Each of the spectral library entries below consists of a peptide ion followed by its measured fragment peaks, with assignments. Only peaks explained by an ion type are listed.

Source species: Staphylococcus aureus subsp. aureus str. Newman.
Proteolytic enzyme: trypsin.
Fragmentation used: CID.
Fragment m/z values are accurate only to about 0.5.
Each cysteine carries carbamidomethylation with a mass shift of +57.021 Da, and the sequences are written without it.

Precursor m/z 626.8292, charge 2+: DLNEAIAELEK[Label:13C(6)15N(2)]
201.2  9 (a2+)
229.2  7 (b2+)
315.2  8 (a3+)
343.1  6 (b3+)
397.4  10 (y3+)
444.3  5 (a4+)
454.4  4 (b4-H2O+)
455.4  6 (b4-NH3+)
472.3  15 (b4+)
508.4  10 (y4-H2O+)
512.9  23 (y9++)
525.4  9 (b5-H2O+)
526.4  51 (y4+)
543.2  29 (b5+)
597.4  100 (y5+)
617.8  25 (precursor-H2O++)
639.5  14 (b6-NH3+)
656.4  34 (b6+)
709.5  8 (b7-H2O+)
710.5  97 (y6+)
711.5  8 (y6+ iso1)
727.4  26 (b7+)
781.6  77 (y7+)
839.6  5 (b8-NH3+)
910.6  24 (y8+)
969.7  8 (b9+)
1007.7  7 (y9-NH3+)
1024.7  47 (y9+)
1098.6  13 (b10+)
Estimated confidence: very strong